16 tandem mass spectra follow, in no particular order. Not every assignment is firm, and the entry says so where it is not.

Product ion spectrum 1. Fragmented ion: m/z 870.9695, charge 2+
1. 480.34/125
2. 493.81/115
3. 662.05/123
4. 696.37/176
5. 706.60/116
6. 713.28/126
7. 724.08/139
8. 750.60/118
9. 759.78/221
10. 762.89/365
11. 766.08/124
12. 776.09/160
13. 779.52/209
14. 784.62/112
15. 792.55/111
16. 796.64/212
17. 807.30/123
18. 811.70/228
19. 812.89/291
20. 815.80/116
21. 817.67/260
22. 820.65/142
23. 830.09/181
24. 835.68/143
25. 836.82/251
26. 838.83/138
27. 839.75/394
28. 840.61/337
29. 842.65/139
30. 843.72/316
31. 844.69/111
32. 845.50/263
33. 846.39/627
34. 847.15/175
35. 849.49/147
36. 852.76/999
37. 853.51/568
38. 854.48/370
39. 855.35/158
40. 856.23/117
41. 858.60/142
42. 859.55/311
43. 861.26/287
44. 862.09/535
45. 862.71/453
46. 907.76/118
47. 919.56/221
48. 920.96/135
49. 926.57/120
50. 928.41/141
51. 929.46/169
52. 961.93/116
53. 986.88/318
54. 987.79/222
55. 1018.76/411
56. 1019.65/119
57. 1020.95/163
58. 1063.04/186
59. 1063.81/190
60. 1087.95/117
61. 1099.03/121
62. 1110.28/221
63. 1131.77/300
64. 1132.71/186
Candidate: no reliable match

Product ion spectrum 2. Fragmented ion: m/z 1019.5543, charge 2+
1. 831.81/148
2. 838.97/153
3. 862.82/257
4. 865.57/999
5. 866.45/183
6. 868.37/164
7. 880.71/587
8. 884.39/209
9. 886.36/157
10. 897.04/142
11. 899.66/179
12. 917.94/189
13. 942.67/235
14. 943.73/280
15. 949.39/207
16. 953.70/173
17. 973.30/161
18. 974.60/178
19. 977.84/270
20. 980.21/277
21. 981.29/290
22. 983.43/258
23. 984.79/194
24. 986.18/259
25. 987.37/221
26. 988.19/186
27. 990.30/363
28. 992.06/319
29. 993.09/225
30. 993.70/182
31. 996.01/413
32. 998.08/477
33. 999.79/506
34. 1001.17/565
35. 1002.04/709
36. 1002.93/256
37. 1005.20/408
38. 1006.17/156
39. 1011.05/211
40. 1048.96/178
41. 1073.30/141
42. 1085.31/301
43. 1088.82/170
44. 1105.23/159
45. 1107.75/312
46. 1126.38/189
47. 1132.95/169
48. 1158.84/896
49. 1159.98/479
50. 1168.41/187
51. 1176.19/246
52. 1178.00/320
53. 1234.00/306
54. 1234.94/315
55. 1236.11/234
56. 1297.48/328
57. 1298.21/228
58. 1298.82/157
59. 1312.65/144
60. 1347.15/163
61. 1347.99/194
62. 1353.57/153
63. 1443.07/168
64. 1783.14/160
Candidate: no reliable match

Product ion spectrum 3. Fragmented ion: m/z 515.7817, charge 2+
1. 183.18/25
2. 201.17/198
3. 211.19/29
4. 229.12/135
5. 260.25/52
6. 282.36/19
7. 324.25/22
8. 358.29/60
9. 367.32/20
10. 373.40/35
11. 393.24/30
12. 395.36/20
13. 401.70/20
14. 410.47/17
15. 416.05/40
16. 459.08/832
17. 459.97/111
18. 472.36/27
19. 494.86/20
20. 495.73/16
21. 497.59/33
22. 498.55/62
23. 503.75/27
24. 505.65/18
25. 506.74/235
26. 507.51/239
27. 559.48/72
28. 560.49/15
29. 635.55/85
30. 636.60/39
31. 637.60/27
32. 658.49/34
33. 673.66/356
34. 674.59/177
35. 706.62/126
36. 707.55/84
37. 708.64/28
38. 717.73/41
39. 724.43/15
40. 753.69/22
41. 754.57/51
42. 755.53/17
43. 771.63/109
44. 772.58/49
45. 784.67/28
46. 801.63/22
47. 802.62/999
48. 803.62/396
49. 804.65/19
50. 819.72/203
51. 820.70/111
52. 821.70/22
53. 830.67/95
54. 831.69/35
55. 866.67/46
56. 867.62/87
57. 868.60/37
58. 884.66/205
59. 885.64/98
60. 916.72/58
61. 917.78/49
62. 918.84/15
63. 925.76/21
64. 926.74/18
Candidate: DLENWIIK
Confidence: very likely
Other candidates: n/a
Calculated mass: 1029.5495 Da
Precursor error: -0.6 ppm
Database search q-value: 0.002
Stretches of unproven order: D1-L2
Fragment matches: 201.17 is a2 | 211.19 is b2-18 | 229.12 is b2 | 260.25 is y2 | 358.29 is b3 | 373.40 is y3 | 472.36 is b4 | 506.74 is prec-18(2+) | 559.48 is y4 | 560.49 is y4+i | 658.49 is b5 | 673.66 is y5 | 674.59 is y5+i | 754.57 is b6-17 | 755.53 is b6-17+i | 771.63 is b6 | 772.58 is b6+i | 784.67 is y6-18 | 802.62 is y6 | 803.62 is y6+i | 866.67 is b7-18 | 867.62 is b7-17 | 868.60 is b7-17+i | 884.66 is b7 | 885.64 is b7+i

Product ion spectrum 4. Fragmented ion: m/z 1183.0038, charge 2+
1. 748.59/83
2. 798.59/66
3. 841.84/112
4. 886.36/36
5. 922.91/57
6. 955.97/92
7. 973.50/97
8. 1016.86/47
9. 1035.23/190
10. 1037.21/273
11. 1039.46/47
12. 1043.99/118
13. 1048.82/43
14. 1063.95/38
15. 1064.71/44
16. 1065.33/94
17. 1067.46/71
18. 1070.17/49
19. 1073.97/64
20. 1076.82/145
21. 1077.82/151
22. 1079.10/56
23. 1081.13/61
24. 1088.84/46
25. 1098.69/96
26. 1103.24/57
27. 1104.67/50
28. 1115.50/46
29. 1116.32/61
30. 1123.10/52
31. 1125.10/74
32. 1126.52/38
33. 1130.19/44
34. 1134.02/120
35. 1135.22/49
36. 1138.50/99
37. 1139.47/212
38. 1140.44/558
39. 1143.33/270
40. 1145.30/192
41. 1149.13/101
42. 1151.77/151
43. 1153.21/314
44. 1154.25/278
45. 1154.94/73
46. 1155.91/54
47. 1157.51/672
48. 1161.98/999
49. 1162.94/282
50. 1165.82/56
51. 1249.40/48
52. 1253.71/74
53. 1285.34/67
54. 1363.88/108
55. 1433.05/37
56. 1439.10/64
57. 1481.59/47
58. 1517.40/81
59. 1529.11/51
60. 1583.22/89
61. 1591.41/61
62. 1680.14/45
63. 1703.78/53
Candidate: unknown

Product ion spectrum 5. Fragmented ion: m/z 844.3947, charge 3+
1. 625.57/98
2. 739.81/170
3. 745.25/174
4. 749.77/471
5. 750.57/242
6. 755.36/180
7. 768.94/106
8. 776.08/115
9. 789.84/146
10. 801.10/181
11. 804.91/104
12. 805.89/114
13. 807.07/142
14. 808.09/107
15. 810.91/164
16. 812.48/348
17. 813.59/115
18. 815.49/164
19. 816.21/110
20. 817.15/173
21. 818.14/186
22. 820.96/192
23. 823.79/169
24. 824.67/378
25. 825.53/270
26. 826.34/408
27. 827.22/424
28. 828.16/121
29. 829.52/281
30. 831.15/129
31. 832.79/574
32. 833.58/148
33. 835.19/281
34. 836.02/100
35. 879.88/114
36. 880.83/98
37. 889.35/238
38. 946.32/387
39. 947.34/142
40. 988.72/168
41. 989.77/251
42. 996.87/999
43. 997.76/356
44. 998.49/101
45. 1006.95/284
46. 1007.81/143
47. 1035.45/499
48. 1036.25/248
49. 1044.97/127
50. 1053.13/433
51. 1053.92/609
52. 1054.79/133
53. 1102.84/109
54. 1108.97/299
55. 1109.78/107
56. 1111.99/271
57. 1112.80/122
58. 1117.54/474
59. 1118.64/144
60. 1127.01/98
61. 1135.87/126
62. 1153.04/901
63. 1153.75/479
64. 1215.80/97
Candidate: LNAQLTNEPHFSQGM(+15.99)FQFDYK
Confidence: toss-up
Other candidates: n/a
Fragment matches: 755.36 is b7 | 776.08 is y12(2+) | 824.67 is y13(2+) | 946.32 is y15(2+) | 996.87 is y16(2+) | 1053.13 is y17(2+) | 1053.92 is b18(2+)

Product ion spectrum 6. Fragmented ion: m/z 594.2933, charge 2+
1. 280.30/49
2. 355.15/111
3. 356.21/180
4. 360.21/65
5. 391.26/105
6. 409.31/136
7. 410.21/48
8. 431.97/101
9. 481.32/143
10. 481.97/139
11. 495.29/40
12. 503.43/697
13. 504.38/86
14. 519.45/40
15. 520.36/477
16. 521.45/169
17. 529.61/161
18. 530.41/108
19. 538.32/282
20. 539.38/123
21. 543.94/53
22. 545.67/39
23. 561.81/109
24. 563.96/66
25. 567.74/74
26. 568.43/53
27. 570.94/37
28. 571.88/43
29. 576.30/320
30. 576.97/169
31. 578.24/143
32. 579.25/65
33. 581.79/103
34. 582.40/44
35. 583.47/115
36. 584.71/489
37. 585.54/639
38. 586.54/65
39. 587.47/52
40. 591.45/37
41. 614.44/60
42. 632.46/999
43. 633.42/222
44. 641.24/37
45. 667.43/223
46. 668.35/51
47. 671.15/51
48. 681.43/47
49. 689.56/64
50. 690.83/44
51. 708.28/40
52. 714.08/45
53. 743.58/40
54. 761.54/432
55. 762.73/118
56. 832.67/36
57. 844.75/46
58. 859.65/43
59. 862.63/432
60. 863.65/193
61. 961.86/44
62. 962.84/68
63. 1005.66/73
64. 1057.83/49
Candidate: EPVTEEPSTAK
Confidence: near certain
Other candidates: n/a
Calculated mass: 1186.5717 Da
Precursor error: +0.3 ppm
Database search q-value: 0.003
Stretches of unproven order: E1-P2, P7-K11
Fragment matches: 409.31 is b4-18 | 410.21 is b4-18+i | 431.97 is y8(2+) | 481.32 is y9(2+) | 503.43 is y5 | 504.38 is y5+i | 538.32 is b5-18 | 539.38 is b5-18+i | 585.54 is prec-18(2+) | 614.44 is y6-18 | 632.46 is y6 | 633.42 is y6+i | 667.43 is b6-18 | 668.35 is b6-18+i | 743.58 is y7-18 | 761.54 is y7 | 762.73 is y7+i | 862.63 is y8 | 863.65 is y8+i

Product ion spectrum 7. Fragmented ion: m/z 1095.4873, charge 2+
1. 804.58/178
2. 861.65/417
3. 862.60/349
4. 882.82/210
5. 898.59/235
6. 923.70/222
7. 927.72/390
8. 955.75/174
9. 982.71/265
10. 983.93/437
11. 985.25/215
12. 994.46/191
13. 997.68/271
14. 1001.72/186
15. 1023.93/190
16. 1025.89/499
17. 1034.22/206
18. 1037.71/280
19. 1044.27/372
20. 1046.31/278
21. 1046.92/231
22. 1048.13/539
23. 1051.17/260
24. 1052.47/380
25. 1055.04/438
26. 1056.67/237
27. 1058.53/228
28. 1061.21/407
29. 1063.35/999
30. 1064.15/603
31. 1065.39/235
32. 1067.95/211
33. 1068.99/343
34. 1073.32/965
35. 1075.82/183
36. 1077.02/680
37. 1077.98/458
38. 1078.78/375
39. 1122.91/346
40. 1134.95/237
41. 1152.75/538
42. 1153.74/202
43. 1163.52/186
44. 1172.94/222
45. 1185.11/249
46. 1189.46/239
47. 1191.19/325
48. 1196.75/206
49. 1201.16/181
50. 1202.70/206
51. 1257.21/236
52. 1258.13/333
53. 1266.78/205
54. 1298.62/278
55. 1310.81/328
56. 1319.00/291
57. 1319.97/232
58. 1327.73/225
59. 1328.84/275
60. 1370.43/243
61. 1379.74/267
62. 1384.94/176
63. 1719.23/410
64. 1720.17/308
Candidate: no confident match

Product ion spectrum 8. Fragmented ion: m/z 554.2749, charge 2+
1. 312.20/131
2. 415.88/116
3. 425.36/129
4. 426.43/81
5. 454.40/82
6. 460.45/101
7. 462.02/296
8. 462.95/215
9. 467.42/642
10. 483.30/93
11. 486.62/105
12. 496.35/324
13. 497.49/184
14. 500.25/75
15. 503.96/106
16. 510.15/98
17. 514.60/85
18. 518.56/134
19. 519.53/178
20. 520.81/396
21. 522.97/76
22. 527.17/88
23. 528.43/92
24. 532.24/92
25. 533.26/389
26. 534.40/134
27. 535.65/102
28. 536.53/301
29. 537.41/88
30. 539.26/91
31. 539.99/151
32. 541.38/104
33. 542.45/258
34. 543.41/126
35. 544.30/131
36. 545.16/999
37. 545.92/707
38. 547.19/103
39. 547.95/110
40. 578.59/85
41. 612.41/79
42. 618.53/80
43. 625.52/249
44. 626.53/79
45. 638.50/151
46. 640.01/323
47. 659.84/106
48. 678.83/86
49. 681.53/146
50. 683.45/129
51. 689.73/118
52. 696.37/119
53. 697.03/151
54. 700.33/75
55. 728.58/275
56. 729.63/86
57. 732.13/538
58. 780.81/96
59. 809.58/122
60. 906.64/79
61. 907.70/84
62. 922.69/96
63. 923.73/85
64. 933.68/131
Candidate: none found

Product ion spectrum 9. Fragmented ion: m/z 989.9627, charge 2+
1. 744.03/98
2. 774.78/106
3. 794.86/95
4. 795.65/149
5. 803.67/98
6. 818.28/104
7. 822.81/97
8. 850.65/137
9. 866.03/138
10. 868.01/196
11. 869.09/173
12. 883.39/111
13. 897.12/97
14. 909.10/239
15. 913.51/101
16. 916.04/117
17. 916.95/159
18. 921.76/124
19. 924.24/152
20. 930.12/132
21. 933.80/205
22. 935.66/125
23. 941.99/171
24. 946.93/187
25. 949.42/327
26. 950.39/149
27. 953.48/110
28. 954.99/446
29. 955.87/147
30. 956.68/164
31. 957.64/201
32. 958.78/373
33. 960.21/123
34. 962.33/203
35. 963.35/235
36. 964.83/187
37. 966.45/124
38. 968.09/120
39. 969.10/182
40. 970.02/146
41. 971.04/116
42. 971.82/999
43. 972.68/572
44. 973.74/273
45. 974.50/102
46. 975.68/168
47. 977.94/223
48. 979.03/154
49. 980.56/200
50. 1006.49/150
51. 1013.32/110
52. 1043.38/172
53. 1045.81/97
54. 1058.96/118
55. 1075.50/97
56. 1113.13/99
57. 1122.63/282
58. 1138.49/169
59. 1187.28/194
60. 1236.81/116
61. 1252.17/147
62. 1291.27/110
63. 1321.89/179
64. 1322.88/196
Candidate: not identified

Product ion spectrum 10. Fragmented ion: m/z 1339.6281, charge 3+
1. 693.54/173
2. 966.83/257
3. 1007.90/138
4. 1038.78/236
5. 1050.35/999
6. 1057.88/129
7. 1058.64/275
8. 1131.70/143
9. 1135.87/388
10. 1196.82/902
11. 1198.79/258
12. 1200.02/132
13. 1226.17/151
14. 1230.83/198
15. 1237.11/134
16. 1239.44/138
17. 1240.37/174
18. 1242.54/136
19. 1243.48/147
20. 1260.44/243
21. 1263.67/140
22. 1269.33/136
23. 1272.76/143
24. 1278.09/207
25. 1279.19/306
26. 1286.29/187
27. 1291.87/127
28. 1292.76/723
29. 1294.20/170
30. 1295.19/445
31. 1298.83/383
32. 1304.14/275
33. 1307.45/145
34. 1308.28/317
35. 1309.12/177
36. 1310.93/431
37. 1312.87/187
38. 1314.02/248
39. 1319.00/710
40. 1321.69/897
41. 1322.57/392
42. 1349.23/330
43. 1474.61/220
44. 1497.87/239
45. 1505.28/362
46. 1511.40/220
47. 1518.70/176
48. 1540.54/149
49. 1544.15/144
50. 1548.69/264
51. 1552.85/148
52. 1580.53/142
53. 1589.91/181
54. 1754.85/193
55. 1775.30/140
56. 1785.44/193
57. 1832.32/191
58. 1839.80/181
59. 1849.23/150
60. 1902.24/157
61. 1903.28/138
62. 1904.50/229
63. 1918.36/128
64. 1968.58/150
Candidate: no confident match

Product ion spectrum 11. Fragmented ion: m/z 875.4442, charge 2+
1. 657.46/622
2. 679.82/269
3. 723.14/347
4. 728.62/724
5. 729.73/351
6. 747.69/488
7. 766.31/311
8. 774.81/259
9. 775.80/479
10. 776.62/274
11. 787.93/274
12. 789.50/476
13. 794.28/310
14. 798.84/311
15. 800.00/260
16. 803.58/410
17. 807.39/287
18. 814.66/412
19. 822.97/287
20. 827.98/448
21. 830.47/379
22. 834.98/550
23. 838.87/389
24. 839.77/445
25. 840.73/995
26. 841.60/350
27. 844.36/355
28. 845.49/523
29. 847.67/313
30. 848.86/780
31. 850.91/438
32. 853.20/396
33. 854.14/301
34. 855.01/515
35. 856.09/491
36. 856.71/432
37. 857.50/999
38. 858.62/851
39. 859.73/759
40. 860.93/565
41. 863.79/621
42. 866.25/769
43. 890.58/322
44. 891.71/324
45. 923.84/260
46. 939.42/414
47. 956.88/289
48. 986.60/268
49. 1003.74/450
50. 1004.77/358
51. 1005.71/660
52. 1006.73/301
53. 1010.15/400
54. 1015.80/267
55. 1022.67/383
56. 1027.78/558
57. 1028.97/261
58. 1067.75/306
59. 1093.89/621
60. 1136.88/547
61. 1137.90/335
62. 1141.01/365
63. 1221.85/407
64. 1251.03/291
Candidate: unidentified

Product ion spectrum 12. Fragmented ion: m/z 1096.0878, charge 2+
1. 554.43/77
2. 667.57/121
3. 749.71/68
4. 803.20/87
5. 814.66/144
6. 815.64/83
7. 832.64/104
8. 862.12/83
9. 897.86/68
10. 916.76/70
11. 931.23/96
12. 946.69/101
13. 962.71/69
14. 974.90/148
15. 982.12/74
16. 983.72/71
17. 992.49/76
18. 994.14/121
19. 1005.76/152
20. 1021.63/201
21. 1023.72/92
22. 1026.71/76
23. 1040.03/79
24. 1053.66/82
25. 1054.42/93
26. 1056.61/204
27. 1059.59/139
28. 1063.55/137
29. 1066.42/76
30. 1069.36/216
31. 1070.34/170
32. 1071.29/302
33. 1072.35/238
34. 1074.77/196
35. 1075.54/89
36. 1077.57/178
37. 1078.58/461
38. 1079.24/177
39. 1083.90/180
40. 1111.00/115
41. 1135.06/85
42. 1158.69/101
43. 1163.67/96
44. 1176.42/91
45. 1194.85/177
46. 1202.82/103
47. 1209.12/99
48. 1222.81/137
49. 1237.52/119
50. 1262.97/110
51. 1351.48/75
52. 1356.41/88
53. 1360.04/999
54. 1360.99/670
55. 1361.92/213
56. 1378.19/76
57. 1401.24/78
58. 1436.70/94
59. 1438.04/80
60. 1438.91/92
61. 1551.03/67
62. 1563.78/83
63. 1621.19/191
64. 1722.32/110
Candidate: ELGGLTGGFPGGETGLIDFLLK
Confidence: likely
Other candidates: n/a
Fragment matches: 554.43 is b6-17 | 832.64 is b9 | 946.69 is y19(2+) | 1360.04 is y13 | 1360.99 is y13+i | 1563.78 is y15

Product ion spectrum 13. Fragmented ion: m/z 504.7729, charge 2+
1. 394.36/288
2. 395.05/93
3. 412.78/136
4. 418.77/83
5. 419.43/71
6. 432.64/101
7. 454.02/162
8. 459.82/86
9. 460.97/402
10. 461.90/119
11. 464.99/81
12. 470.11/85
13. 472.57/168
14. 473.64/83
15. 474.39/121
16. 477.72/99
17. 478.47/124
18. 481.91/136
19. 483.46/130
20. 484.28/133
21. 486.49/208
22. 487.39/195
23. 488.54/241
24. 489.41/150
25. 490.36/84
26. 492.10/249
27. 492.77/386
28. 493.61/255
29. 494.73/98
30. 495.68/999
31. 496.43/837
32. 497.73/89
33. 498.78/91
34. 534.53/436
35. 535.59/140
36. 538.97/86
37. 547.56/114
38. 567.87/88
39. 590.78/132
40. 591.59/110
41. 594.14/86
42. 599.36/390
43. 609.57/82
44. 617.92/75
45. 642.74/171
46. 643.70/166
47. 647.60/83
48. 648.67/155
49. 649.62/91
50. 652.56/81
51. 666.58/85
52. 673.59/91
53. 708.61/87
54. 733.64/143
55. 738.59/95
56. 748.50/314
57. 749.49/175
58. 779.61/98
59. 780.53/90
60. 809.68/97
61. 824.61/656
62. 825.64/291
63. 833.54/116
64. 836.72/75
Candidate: unassigned

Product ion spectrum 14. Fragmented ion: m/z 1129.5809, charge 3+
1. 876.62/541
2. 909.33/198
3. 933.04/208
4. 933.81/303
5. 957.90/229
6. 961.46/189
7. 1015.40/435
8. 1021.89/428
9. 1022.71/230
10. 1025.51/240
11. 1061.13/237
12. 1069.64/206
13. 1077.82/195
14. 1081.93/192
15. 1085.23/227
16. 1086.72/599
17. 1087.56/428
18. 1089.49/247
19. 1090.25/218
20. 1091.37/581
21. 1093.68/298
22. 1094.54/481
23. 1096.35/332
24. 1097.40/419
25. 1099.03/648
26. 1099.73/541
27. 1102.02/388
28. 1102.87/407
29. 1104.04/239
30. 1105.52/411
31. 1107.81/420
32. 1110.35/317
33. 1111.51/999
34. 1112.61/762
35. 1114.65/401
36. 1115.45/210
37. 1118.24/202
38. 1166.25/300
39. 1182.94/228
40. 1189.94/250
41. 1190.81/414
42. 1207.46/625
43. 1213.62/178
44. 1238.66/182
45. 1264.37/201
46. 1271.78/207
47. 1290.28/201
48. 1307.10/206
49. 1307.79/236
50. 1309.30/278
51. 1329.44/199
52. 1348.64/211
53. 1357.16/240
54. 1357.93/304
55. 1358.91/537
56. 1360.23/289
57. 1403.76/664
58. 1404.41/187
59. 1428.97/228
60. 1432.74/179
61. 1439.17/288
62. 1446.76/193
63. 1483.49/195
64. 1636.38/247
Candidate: none found

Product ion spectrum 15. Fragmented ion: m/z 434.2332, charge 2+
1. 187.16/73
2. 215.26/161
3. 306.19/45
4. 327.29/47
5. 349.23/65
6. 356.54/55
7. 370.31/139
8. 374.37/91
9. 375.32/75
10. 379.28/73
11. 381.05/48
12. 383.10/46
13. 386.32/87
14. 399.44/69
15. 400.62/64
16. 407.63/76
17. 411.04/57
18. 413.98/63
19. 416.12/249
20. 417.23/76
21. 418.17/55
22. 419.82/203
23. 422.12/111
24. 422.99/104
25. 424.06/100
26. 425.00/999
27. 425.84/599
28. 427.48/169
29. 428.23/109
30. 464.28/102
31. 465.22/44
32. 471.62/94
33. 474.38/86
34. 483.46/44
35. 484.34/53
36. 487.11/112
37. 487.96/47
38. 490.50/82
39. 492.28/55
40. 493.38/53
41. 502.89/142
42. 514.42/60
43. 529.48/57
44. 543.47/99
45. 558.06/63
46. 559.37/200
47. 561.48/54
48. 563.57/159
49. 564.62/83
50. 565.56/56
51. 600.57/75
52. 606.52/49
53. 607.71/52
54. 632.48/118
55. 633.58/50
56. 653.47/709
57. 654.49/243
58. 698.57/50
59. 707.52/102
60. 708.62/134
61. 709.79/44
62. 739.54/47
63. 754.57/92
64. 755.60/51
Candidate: no peptide assigned

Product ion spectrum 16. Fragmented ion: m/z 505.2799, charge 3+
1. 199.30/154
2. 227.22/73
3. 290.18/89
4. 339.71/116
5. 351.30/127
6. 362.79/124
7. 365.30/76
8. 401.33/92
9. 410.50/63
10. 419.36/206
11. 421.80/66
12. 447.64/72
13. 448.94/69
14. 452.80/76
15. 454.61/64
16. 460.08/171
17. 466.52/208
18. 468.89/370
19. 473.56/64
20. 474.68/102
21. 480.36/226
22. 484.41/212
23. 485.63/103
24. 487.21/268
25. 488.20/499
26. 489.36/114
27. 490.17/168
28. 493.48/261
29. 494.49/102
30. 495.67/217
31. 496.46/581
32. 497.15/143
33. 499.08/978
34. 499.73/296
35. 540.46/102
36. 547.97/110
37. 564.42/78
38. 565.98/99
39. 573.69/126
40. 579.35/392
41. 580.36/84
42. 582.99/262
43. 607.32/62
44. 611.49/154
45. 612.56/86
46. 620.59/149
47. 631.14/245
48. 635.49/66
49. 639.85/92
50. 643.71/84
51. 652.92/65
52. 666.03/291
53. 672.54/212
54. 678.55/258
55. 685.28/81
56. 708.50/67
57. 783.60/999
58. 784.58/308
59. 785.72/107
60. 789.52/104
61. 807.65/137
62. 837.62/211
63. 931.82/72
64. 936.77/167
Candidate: unidentified

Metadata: The biological source of the sample is Selaginella moellendorffii. The peptides result from digestion with trypsin. MS instrument: Orbitrap Fusion Lumos. Fragment masses are of low resolution, good to about 0.5 m/z.